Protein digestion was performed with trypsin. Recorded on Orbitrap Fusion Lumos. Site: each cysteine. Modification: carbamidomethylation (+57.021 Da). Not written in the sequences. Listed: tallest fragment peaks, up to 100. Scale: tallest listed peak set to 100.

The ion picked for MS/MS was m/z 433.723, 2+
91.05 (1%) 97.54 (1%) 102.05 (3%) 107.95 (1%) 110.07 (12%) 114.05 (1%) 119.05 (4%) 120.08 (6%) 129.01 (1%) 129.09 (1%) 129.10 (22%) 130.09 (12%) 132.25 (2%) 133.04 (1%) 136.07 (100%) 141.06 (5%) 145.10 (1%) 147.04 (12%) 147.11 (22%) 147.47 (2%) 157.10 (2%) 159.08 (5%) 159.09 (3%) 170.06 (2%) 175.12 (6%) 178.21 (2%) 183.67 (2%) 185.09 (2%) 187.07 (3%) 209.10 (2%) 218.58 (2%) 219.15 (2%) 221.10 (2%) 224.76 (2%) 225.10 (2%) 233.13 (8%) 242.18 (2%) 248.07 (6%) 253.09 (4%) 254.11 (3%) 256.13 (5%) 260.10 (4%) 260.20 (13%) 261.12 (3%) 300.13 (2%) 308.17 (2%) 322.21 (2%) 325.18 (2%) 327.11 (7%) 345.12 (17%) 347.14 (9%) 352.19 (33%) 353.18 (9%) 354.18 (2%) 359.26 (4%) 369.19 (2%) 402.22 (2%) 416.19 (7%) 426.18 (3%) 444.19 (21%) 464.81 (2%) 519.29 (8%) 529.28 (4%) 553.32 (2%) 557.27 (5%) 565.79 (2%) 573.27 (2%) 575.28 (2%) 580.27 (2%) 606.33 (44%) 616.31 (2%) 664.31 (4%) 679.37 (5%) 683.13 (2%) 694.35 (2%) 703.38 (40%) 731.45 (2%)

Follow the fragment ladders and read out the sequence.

At charge 2+, a precursor m/z of 433.723 gives a neutral mass of 865.431 Da.

Starting from water plus a proton (19.018), the y series reads from the C-terminus:
y1 147.11: +128.09 = K
y2 260.20: +113.09 = L/I
y3 359.26: +99.06 = V
y4 519.29: +160.03 = C(+57.02)
y5 606.33: +87.04 = S
y6 703.38: +97.05 = P
Subtracting the last y ion from MH+: 163.06 = Y

The assignment is YPSCVLK, and calculation gives its mass as 865.437 Da. These steps cannot tell L from I.

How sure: 0.99
Peak labels: 136.07 imm(Y), 606.33 y(5), 703.38 y(6), 352.19 y(6)^2, 147.11 y(1), 129.10 y(1)-H2O, 444.19 int PSCV, 345.12 int PSC, 260.20 y(2), 130.09 y(1)-NH3, 347.14 int SCV, 233.13 a(2), 519.29 y(4), 327.11 int PSC-H2O, 248.07 int SC, 557.27 int PSCVL, 260.10 int CV, 359.26 y(3), 261.12 b(2), 157.10 int PS-CO, 185.09 int PS, 242.18 y(2)-H2O, 133.04 imm(C(cam))